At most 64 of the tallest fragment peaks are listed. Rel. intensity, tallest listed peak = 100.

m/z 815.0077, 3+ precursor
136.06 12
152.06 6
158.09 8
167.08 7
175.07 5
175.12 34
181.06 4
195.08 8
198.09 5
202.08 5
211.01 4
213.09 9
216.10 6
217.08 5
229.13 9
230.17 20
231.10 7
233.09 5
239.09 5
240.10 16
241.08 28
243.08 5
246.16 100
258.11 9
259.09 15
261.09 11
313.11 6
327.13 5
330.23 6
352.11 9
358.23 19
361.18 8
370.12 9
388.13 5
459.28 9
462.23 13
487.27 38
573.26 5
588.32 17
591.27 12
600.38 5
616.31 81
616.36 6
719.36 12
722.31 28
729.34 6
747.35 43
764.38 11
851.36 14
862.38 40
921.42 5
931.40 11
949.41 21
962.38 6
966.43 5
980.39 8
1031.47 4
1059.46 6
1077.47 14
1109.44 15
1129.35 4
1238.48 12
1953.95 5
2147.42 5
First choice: (tmt)-QEEMN(deam)SQQEEEEMETDAR
Estimated probability: 99%
Also possible: n/a
Theoretical neutral mass: 2442.0002 Da; Cleavages seen: 17 of 17; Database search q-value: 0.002; Measured neutral mass: 2442.001 Da
Identified fragments:
ion	m/z
y1+	175.12
y2+	246.16
y3+	361.18
y4+	462.23
y5+	591.27
y6+	722.31
y7+	851.36
y8+	980.39
y9+	1109.44
y10+	1238.48
b1+	358.23
b2+	487.27
b3+	616.31
b4+	747.35
b5+	862.38
b6+	949.41
b7+	1077.47
y1-NH3+	158.09
y2-NH3+	229.13
y5-H2O+	573.26
y8-H2O+	962.38
b4-H2O+	729.34
b6-H2O+	931.40
b7-H2O+	1059.46
a1+	330.23
a2+	459.28
a3+	588.32
a4+	719.36
a6+	921.42
int SQ-H2O	198.09
int ET-H2O	213.09
int SQ	216.10
int TD	217.08
int ET	231.10
int EM-CO	233.09
int QE-H2O	240.10
int EE-H2O	241.08
int EM-H2O	243.08
int QE	258.11
int EE	259.09
int EM	261.09
int EEE-H2O	370.12
int EEE	388.13
tag ion	230.17

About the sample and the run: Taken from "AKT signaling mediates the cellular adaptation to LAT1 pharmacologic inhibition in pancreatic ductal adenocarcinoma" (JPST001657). Sample organism: Homo sapiens. Conditions of this sample: strain: MIA PaCa-2; material: cells. Digest: trypsin. Measured on Q Exactive.